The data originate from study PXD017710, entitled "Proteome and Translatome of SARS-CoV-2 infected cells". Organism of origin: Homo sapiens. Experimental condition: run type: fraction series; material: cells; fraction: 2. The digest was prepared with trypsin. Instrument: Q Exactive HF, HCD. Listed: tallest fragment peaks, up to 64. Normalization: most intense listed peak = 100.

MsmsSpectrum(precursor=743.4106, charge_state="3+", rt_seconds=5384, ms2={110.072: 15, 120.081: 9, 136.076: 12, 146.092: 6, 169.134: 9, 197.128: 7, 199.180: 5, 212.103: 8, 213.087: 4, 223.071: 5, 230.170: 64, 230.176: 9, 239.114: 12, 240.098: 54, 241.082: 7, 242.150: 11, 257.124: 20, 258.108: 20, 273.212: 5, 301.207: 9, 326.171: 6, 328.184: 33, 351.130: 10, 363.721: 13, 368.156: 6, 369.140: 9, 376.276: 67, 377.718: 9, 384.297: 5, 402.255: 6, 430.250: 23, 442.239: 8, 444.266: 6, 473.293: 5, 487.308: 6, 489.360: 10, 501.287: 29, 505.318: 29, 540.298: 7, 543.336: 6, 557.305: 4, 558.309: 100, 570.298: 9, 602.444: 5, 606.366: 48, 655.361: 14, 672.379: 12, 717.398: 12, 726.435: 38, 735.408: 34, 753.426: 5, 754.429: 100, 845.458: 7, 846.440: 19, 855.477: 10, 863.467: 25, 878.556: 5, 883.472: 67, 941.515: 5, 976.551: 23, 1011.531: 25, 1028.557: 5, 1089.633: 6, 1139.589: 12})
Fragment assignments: PV-CO internal at 169.134; PV internal at 197.128; whole tag at 230.170; EQ-H2O internal at 240.098; QL internal at 242.150; QQ internal at 257.124; EQ internal at 258.108; a1 at 273.212; b1 at 301.207; PVE internal at 326.171; y1 at 376.276; a2 at 402.255; b2 at 430.250; a3 at 473.293; y2-H2O at 487.308; b3 at 501.287; y2 at 505.318; b4-H2O at 540.298; b4 at 558.309; y3 at 606.366; b5 at 655.361; y4-H2O at 717.398; a6 at 726.435; y4 at 735.408; b6 at 754.429; y5-H2O at 845.458; y5-NH3 at 846.440; a7 at 855.477; y5 at 863.467; b7 at 883.472; y6 at 976.551; b8 at 1011.531; y7 at 1089.633; b9 at 1139.589
Potential peptides:
#1 [+229.1629]-AEAGPVEQQLLQETEK[+229.1629], very strong, 99%
Bonds covered: 15 of 15
Species: Homo sapiens
Neutral mass: 2227.210 Da
Residues whose order the peaks leave open: none